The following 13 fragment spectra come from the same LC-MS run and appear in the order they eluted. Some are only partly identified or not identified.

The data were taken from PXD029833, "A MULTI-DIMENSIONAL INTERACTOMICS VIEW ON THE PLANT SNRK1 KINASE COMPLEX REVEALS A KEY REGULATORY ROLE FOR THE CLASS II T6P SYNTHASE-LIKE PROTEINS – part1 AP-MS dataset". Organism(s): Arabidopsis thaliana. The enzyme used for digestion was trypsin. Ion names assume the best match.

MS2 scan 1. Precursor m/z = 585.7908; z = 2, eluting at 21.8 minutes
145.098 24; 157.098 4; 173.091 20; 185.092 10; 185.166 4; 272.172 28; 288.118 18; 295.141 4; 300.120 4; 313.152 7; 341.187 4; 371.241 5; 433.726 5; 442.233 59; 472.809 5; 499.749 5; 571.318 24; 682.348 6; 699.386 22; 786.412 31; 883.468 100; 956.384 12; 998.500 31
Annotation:
145.098	a2
157.098	internal PS-CO
173.091	b2
185.092	internal PS
272.172	y2
288.118	b3
295.141	internal PSQ-H2O
300.120	internal DPS
313.152	internal PSQ
341.187	y6-H2O++
371.241	y3
433.726	y8-NH3++
442.233	y8++
499.749	y9++
571.318	y5
682.348	y6-NH3
699.386	y6
786.412	y7
883.468	y8
998.500	y9
Proposed peptide: TADPSQEAVPR
Confidence: near certain, 99%
Precursor mass error: -0.5 ppm
Matched intensity: 95%
Bonds covered: 7 of 10

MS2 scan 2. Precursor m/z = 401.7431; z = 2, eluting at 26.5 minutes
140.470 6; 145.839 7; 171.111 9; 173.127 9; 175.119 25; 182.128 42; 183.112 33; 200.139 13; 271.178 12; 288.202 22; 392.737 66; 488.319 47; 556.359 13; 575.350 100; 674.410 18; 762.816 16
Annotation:
175.119	y1
200.139	a2
271.178	y2-NH3
288.202	y2
392.737	precursor-H2O++
488.319	y4
575.350	y5
674.410	y6
Proposed peptide: QVSSLLR
Confidence: near certain, 99%
Precursor mass error: +1.0 ppm
Matched intensity: 69%
Bonds covered: 5 of 6

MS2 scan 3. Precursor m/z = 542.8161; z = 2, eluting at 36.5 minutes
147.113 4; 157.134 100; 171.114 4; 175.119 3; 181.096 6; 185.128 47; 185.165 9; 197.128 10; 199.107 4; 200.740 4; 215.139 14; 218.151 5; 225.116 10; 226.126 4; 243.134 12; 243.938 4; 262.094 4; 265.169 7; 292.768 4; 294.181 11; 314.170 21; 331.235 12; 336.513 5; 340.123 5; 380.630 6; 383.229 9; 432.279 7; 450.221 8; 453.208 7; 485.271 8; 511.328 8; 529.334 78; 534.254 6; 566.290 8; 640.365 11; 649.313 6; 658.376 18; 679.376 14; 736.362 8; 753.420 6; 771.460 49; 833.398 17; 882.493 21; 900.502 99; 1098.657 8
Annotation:
147.113	y1
157.134	a2
171.114	internal PT-CO
181.096	internal PT-H2O
185.128	b2
197.128	internal TL-H2O
199.107	internal PT
215.139	internal TL
218.151	y2
243.134	internal IE
265.169	y5++
314.170	b3
331.235	y3
383.229	internal PTLA
432.279	y4
511.328	y5-H2O
529.334	y5
640.365	y6-H2O
658.376	y6
771.460	y7
882.493	y8-H2O
900.502	y8
Proposed peptide: AIELEPTLAK
Confidence: near certain, 99%
Precursor mass error: +0.1 ppm
Matched intensity: 77%
Bonds covered: 8 of 9

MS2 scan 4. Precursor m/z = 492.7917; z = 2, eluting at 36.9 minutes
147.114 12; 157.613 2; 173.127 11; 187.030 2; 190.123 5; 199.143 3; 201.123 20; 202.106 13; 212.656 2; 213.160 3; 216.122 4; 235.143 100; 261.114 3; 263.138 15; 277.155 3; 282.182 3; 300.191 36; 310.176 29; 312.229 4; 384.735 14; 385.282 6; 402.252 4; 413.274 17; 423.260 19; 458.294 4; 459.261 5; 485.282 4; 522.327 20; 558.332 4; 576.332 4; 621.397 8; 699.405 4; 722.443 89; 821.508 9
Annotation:
147.114	y1
173.127	internal VT-CO
199.143	internal VV
201.123	internal VT
213.160	internal VL
235.143	a2
263.138	b2
277.155	internal LY
282.182	internal VTV-H2O
300.191	internal VTV
310.176	y2
312.229	internal VVL
402.252	y7-H2O++
413.274	internal TVVL
423.260	y3
522.327	y4
621.397	y5
722.443	y6
821.508	y7
Proposed peptide: YVTVVLYK
Confidence: near certain, 99%
Precursor mass error: -0.3 ppm
Matched intensity: 84%
Bonds covered: 7 of 7

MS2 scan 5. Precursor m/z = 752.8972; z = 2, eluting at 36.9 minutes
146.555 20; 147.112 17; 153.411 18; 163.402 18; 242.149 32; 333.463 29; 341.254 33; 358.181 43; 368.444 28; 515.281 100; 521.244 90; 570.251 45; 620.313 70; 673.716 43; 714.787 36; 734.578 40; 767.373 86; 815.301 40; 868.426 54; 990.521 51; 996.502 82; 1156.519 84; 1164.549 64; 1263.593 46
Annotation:
147.112	y1
341.254	b3
515.281	y5
990.521	b8
1164.549	y10
1263.593	y11
Proposed peptide: KLVYEELDPEAAK
Confidence: very likely, 90%
Precursor mass error: -1.5 ppm
Matched intensity: 27%
Bonds covered: 4 of 12

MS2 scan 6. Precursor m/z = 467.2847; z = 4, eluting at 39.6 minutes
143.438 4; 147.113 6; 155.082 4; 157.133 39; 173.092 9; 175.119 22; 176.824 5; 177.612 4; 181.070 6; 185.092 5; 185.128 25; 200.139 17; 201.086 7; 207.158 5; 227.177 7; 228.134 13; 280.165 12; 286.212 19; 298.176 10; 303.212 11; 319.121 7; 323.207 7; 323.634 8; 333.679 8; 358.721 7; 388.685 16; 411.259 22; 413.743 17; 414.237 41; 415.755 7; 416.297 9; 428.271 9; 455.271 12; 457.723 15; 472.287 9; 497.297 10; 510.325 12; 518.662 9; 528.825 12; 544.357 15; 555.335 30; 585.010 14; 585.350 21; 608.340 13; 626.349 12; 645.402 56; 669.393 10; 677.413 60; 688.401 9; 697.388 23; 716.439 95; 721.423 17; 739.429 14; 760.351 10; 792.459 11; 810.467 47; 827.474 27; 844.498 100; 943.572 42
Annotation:
155.082	internal AT-H2O
157.133	a2
173.092	internal AT
175.119	y1
185.092	internal PS
185.128	b2
200.139	y3-NH3++
201.086	internal AE
227.177	internal LL
228.134	internal VQ
280.165	internal PSL-H2O
298.176	internal PSL
303.212	y2
323.207	y5++
358.721	y6++
411.259	internal PSLL
413.743	y7-H2O++
414.237	y7-NH3++
416.297	y3
472.287	y8++
510.325	internal PSLLV
528.825	y9++
544.357	y4
585.010	y16+++
585.350	y16+++ 13C
645.402	y5
669.393	a7
677.413	y12++
697.388	b7
716.439	y6
792.459	b8-H2O
810.467	b8
827.474	y7-NH3
844.498	y7
943.572	y8
Proposed peptide: LAEAKPSLLVQATQLKR
Confidence: near certain, 99%
Precursor mass error: -0.1 ppm
Matched intensity: 77%
Bonds covered: 13 of 16

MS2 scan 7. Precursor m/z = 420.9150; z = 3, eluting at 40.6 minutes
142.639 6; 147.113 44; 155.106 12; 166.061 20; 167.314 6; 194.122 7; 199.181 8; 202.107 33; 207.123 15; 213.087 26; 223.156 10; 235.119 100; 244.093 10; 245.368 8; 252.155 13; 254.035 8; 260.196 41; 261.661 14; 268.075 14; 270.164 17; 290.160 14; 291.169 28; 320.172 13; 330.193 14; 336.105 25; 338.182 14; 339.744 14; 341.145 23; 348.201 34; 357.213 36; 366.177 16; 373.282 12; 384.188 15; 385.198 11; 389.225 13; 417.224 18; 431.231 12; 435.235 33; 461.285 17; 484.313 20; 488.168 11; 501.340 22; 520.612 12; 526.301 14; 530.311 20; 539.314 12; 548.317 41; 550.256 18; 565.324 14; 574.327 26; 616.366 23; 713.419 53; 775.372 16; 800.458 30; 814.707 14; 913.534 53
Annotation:
147.113	y1
207.123	internal PH-CO
213.087	internal PD
235.119	internal PH
244.093	internal DQ
260.196	y2
320.172	internal HLS-H2O
330.193	b3-H2O
338.182	internal HLS
341.145	internal PDQ
348.201	b3
357.213	y6++
373.282	y3
435.235	internal PHLS
461.285	b4
484.313	y4-NH3
501.340	y4
530.311	b5-H2O
548.317	b5
565.324	y10-H2O++
574.327	y10++
616.366	y5
713.419	y6
800.458	y7
913.534	y8
Proposed peptide: LPHLSPDQILK
Confidence: near certain, 99%
Precursor mass error: -0.5 ppm
Matched intensity: 63%
Bonds covered: 9 of 10

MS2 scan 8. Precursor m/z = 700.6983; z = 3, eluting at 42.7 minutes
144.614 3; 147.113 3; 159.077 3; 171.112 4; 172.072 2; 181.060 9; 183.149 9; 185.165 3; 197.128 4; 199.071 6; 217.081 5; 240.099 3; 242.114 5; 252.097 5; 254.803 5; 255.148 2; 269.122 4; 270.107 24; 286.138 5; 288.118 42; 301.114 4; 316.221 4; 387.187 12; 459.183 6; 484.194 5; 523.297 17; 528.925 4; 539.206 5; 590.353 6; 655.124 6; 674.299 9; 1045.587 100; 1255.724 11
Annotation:
147.113	y1
159.077	internal SA
171.112	internal AV
172.072	internal GN
199.071	b2-H2O
217.081	b2
269.122	internal GNP
270.107	b3-H2O
286.138	internal AVD
288.118	b3
387.187	b4
523.297	y11++
590.353	y6
674.299	b7
1045.587	y11
1255.724	y13
Proposed peptide: [Acetyl]-SSAVDATGNPIPTSAVLTASAK
Confidence: very likely, 90%
Precursor mass error: -0.7 ppm
Matched intensity: 76%
Bonds covered: 8 of 21

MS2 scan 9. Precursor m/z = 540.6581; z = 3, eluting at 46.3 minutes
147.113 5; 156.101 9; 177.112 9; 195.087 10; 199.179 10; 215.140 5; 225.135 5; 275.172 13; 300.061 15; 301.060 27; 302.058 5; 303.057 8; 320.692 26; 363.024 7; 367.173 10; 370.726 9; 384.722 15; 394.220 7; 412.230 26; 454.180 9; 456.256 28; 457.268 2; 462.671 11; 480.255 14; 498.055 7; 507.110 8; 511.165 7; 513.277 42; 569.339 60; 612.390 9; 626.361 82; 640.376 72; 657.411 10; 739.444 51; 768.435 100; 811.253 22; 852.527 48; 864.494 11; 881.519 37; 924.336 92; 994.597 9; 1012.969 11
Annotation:
147.113	y1
195.087	internal HG
215.140	internal LT
275.172	y3
320.692	b6++
367.173	internal THGA
384.722	b7++
394.220	y4-H2O
412.230	y4
456.256	b4
513.277	y5
569.339	b5
626.361	y6
640.376	b6
739.444	y7
768.435	b7
852.527	y8
864.494	b8-NH3
881.519	b8
994.597	b9
Proposed peptide: GRLEIAQLLLTHGAK
Confidence: near certain, 99%
Precursor mass error: +0.4 ppm
Matched intensity: 68%
Bonds covered: 10 of 14

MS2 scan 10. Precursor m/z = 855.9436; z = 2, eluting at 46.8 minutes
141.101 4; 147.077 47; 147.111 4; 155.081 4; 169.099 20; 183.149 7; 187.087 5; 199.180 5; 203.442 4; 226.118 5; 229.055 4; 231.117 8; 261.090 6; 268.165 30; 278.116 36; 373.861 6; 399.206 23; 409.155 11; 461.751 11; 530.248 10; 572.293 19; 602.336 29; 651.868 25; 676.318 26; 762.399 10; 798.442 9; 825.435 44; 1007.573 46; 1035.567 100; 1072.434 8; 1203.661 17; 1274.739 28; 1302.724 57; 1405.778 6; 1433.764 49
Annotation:
147.077	y1
155.081	internal PG
231.117	internal VM
261.090	y2-NH3
268.165	internal PAV
278.116	y2
399.206	internal PAVM
409.155	y3
461.751	b9++
530.248	internal PAVMM
572.293	b5
602.336	b12++
651.868	b13++
676.318	y6
825.435	b8
1007.573	a10
1035.567	b10
1203.661	b12
1274.739	a13
1302.724	b13
1405.778	a14
1433.764	b14
Proposed peptide: GWTARPGVPIPAVMMQ
Confidence: near certain, 99%
Precursor mass error: -1.1 ppm
Matched intensity: 87%
Bonds covered: 8 of 15

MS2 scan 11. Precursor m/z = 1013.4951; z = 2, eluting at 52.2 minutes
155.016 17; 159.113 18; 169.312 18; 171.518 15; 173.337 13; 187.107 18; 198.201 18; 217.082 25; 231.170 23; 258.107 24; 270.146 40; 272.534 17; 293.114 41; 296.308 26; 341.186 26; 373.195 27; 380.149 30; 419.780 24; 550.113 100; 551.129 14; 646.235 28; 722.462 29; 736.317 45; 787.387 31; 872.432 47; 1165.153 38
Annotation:
217.082	b2
231.170	y2
380.149	b3
736.317	b6
Proposed peptide: TDYEQVSDDIKELATSVI
Confidence: toss-up, 60%

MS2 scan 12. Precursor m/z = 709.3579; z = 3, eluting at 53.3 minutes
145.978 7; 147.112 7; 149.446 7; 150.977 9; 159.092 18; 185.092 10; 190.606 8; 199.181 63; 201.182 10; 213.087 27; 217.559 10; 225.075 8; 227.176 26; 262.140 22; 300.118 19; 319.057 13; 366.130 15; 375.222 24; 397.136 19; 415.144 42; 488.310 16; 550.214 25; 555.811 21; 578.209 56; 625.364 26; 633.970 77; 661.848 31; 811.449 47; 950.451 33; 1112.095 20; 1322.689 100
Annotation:
147.112	y1
159.092	imm(W)
185.092	internal PD-CO
199.181	a2
213.087	internal PD
227.176	b2
262.140	y2
300.118	internal PDS
366.130	internal SDY
375.222	y3
415.144	internal PDSD
488.310	y4
555.811	y8++
578.209	internal PDSDY
625.364	y5
633.970	y15+++
661.848	y10++
811.449	y6
950.451	y15++
1322.689	y10
Proposed peptide: ILPDSDYPDWLWHLLDK
Confidence: near certain, 99%
Precursor mass error: -0.1 ppm
Matched intensity: 83%
Bonds covered: 9 of 16

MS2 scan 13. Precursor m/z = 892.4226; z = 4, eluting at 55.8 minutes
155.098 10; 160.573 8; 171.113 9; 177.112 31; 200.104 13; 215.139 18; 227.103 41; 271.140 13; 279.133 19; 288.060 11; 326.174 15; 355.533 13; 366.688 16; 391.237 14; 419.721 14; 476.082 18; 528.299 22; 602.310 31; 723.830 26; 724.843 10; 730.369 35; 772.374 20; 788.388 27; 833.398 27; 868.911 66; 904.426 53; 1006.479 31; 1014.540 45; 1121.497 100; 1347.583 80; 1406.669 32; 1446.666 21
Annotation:
171.113	internal VA
200.104	internal AAG
227.103	internal PE
271.140	internal AAGA
391.237	y3
528.299	y4
602.310	b5
723.830	b12++
730.369	b6
788.388	y6
833.398	y14++
868.911	y15++
904.426	y16++
1006.479	b8
1014.540	y8
1121.497	b9
1347.583	b11
1406.669	y11
1446.666	b12
Proposed peptide: HFGFIQFEDPEVAEIAAGAMNDYLLMEHMLK
Confidence: very likely, 90%
Precursor mass error: -3.0 ppm
Matched intensity: 77%
Bonds covered: 14 of 30